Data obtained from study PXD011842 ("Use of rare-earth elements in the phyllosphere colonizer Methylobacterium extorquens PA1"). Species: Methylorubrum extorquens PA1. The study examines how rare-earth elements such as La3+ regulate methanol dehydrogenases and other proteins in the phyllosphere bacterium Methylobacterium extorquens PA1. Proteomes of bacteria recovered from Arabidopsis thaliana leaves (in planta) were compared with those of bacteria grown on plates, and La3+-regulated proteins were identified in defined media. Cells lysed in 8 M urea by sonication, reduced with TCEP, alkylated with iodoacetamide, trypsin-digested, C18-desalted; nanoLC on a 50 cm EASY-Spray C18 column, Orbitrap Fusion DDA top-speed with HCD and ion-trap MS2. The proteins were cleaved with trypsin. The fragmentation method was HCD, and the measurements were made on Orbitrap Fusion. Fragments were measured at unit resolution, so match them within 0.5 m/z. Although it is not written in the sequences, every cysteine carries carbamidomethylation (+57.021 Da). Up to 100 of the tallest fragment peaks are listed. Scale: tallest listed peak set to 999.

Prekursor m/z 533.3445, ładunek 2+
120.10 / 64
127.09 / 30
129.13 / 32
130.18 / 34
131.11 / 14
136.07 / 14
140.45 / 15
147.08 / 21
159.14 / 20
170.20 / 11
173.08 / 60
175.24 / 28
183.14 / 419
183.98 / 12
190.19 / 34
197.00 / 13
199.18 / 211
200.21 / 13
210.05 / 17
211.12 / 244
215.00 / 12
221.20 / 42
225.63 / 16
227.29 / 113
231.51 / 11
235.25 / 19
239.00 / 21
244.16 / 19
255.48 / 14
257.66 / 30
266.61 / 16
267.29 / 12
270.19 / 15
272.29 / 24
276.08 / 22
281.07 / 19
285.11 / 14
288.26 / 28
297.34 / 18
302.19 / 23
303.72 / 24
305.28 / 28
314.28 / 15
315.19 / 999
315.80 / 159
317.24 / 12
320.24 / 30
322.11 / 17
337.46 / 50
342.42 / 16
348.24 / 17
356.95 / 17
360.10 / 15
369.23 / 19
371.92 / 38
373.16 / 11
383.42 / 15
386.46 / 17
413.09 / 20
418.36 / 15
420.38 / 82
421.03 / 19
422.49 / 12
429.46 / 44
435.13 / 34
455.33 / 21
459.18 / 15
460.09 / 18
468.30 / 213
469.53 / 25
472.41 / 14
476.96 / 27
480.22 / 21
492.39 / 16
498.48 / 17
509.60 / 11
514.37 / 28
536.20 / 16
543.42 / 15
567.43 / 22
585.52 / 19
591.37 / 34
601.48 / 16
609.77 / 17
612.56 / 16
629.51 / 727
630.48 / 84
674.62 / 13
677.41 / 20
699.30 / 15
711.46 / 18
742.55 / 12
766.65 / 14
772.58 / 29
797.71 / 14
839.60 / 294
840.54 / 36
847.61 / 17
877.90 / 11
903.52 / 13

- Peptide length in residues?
  9 residues long.

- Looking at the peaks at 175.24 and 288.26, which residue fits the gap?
  The gap amounts to 113.02; the matching residue is leucine or isoleucine (L/I) at residue mass 113.08.

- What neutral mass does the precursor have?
  It is 1064.674 Da, since (m/z − 1.00728) × 2 gives that value.

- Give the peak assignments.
  175.24: y1 +R | 288.26: y2 +L | 629.51: y5 +PPF | 315.19: y5^2 | 371.92: y6^2 +L | 839.60: y7 +P | 420.38: y7^2 | 476.96: y8^2 +L | 227.29: b2 +LL | 514.37: y4-18 | 199.18: a2 | 120.10: Imm-F | 630.48: y5 iso1 | 840.54: y7 iso1

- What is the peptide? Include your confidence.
  LLPLPPFLR (0.99)